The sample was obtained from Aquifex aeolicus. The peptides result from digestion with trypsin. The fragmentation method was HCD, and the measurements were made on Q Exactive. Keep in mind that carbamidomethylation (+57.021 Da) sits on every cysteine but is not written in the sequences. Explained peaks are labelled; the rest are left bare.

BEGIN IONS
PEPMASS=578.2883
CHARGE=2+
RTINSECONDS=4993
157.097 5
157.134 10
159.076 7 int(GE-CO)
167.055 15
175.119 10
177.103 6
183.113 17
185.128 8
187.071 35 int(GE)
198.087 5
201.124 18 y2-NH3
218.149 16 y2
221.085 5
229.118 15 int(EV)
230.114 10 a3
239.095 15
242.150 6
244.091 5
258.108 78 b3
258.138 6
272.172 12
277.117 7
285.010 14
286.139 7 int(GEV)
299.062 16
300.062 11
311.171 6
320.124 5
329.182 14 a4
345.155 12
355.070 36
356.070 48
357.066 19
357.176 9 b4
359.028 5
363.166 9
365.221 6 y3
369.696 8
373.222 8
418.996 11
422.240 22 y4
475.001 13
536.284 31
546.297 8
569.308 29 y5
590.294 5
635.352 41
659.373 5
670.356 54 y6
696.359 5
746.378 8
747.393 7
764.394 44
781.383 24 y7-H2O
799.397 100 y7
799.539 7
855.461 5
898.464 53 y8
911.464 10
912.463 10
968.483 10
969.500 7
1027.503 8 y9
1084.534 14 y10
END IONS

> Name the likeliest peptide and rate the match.
1. AGEVETFGFAK: 0.99